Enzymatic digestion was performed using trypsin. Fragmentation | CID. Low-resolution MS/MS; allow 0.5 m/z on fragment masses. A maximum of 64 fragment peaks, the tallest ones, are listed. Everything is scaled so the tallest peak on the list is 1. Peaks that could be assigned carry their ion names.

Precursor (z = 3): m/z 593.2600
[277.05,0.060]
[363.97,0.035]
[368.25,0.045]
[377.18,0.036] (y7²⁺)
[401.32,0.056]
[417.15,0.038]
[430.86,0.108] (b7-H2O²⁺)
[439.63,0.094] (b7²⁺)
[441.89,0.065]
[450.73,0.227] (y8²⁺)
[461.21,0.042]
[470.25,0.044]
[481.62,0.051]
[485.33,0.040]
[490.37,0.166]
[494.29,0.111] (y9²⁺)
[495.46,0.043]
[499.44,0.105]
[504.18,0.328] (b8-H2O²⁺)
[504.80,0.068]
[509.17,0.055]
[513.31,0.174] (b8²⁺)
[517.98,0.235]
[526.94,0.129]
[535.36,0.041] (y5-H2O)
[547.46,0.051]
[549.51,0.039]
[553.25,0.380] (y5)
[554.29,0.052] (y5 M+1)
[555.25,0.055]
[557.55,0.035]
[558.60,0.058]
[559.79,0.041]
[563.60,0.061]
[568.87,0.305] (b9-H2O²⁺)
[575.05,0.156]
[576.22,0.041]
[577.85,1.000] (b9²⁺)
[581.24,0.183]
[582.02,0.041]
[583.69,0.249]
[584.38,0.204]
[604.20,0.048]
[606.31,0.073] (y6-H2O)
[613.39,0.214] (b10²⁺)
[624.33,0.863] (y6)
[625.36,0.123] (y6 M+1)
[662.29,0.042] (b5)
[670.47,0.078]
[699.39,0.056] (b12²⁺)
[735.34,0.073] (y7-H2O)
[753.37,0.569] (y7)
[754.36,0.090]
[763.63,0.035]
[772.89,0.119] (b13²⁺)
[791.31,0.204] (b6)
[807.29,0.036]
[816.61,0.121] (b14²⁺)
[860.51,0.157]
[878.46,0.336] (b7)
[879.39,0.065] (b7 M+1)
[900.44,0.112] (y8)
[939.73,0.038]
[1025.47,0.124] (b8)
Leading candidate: RNFEDESFEAN(+0.98)GFSK, 0.95
Mods: deamidation on N11
Calculated monoisotopic mass: 1776.7591 Da
Precursor mass error: -0.5 ppm
Share of listed intensity explained: 67%
Source protein: DNA-directed RNA polymerase subunit beta (rpoB, A0A1M5ZRY5)
Protein positions: 1237-1251
Taxon: Butyrivibrio fibrisolvens
Neutral mass: 1776.758 Da